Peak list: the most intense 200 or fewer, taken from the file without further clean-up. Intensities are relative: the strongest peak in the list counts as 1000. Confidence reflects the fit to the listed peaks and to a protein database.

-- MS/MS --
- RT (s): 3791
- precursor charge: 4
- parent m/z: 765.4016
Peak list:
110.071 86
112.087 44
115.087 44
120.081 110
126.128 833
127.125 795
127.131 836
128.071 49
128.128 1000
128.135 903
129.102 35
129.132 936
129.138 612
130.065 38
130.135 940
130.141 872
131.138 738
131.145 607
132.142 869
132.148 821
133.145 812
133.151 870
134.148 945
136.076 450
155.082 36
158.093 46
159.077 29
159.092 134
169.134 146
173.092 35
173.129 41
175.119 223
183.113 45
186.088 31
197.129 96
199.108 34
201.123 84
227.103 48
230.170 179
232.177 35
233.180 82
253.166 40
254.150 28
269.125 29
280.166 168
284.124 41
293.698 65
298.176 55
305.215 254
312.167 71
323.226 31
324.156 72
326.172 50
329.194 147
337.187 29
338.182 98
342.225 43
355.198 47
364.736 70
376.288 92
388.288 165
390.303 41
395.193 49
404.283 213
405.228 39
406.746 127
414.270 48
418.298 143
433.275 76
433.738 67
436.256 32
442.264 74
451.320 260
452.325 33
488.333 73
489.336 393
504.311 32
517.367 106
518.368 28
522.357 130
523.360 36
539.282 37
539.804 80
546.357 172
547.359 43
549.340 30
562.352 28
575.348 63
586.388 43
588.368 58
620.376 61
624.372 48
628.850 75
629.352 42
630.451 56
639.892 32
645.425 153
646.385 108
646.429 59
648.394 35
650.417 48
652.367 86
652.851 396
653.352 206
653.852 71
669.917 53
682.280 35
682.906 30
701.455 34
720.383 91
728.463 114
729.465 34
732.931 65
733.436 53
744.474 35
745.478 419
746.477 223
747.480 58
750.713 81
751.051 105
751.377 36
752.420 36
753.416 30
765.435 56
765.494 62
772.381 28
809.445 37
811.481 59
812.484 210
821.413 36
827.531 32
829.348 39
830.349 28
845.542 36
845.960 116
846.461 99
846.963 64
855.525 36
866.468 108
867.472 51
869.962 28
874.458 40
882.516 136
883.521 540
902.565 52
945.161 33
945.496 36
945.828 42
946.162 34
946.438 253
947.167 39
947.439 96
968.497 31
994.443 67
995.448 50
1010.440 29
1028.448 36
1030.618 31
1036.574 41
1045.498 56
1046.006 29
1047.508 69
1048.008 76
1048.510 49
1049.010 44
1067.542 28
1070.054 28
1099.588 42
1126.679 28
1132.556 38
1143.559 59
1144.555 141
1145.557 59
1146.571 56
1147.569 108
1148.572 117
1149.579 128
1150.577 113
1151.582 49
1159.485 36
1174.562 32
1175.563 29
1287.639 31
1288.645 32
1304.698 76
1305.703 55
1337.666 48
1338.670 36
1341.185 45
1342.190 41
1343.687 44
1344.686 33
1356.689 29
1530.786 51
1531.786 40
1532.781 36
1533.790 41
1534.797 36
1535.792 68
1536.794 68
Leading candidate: (+304.21)-VLIDIREYWM(+15.99)DPEGEMK(+304.21)PGR [90%]
Backbone bonds with an ion: 8 of 19; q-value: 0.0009; Species: Homo sapiens; Precursor neutral mass: 3057.577 Da
Ion assignments: 175.12: y1, 329.19: y3, 539.80: y7++, 1304.70: y9, 652.85: y9++, 404.28: b1, 517.37: b2, 630.45: b3, 745.48: b4, 158.09: y1-NH3, 312.17: y3-NH3, 744.47: y4-NH3, 1148.57: y16-H2O++, 1126.68: b7-NH3, 376.29: a1, 284.12: int PEG, 112.09: imm R-NH3, 136.08: imm Y, 159.09: imm W, 305.22: tag ion, 126.13: reporter ion, 127.13: reporter ion, 127.13: reporter ion, 128.13: reporter ion, 128.14: reporter ion, 129.13: reporter ion, 129.14: reporter ion, 130.14: reporter ion, 130.14: reporter ion, 131.14: reporter ion, 131.15: reporter ion, 132.14: reporter ion, 132.15: reporter ion, 133.15: reporter ion, 133.15: reporter ion, 134.15: reporter ion, 518.37: b2 M+1, 653.35: y9++ M+1, 653.85: y9++ M+2, 746.48: b4 M+1, 747.48: b4 M+2, 1305.70: y9 M+1

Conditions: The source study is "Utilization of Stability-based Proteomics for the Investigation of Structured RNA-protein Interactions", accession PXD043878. Species sampled: Homo sapiens. Conditions of this sample: strain: LNCaP; material: nuclear lysate. The digest was prepared with trypsin. The measurements used Orbitrap Exploris 480 as the mass spectrometer and HCD for fragmentation.